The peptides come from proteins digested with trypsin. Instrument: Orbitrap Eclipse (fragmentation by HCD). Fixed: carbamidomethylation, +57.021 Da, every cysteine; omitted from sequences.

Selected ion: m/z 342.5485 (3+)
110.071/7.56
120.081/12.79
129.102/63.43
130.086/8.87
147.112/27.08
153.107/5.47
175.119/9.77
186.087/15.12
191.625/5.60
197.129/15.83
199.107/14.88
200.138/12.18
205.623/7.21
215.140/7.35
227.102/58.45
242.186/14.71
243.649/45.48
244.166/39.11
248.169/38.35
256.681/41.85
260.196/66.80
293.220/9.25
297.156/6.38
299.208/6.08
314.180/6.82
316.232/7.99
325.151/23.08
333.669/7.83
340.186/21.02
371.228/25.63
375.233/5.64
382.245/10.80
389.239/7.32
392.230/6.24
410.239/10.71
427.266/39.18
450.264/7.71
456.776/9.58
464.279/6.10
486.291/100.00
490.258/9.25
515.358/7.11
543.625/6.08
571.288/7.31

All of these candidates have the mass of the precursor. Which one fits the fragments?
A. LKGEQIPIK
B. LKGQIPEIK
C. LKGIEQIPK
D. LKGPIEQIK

Candidate B, LKGQIPEIK.

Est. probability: 99%
Peak annotations: y_4 = 486.291, y_2 = 260.196, y_1-H2O = 129.102, int(PE) = 227.102, y_4 2+ = 243.649, b_4 = 427.266, y_1 = 147.112, y_3-H2O = 371.228, int(IPE) = 340.186, int(GQ) = 186.087, int(PE-CO) = 199.107, b_2 = 242.186, b_4-NH3 = 410.239, y_8 2+ = 456.776, y_1-NH3 = 130.086, y_3 = 389.239, b_4-NH3 2+ = 205.623, int(KGQ) = 314.180, b_3 = 299.208